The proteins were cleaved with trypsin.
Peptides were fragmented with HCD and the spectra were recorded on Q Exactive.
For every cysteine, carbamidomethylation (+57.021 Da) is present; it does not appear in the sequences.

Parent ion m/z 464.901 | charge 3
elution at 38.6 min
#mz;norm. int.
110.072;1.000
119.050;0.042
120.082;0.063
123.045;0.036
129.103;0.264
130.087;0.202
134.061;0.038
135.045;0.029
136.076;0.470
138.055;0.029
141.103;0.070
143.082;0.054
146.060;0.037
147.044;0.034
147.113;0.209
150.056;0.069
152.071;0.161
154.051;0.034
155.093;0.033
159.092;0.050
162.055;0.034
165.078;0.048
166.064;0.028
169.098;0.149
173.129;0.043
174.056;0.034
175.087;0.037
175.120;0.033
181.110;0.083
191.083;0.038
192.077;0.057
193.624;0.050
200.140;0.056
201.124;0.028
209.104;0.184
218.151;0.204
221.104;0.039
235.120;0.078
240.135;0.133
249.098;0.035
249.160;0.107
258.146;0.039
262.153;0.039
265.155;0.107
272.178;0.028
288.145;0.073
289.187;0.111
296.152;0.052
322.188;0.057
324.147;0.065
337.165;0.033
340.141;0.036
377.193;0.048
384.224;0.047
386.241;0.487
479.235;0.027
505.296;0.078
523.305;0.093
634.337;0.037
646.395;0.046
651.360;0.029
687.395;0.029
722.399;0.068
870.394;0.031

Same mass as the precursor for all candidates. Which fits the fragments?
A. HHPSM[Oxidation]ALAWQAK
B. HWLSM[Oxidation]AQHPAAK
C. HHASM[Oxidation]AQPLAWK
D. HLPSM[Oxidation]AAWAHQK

Answer: B, HWLSM[Oxidation]AQHPAAK.

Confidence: 95%
Peak annotations:
y1: 147.113
y2: 218.151
y3: 289.187
y4: 386.241
y4++: 193.624
y5: 523.305
y5++: 262.153
y6: 651.360
y7: 722.399
b2: 324.147
b7: 870.394
y1-H2O: 129.103
y1-NH3: 130.087
y2-H2O: 200.140
y2-NH3: 201.124
y6-NH3: 634.337
a2: 296.152
internal PA-CO: 141.103
internal AA: 143.082
internal PA: 169.098
internal HP: 235.120
internal PAA: 240.135
internal AQH: 337.165
internal HPAA: 377.193
Imm-H: 110.072
Imm-W: 159.092